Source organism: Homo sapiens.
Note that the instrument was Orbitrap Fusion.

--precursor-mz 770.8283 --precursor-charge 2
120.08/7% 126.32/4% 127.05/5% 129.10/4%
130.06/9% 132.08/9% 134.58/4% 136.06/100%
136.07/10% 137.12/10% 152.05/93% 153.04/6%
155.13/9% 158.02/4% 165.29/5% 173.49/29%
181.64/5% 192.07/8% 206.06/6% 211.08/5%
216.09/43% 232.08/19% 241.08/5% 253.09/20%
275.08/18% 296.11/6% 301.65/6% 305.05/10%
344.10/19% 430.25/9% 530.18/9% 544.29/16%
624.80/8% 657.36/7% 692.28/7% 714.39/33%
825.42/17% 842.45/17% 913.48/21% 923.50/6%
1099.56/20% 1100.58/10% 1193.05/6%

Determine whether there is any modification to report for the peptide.
Yes, the following: carbamidomethylation on C2, phosphorylation on S3 and a heavy SILAC label on K12.

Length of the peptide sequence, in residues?
Number of residues: 12.

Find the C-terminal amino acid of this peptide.
Lysine, symbol K.

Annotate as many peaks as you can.
y1+ +K[Label:13C(6)15N(2)] (155.13), y3+ +FQ (430.25), y4+ +N (544.29), y5+ +L (657.36), y6+ +G (714.39), y7+ +Q (842.45), y8+ +A (913.48), y9+ +W (1099.56), b2+ +NC[Carbamidomethyl] (275.08), y1-H2O+ (137.12), y7-NH3+ (825.42), b3-H3PO4+ (344.10), b4-H3PO4+ (530.18), imm. F (120.08), y9+ iso1 (1100.58)

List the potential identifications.
1. NC[Carbamidomethyl]S[Phospho]WAQGLNFQK[Label:13C(6)15N(2)] [0.99]

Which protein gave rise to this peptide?
Leptin receptor (LEPR, P48357), residues 880 to 891.

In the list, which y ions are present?
y1, y3, y4, y5, y6, y7, y8 and y9.

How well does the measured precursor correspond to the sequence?
By calculation the m/z is 770.8283, which means an error of 0.0 ppm.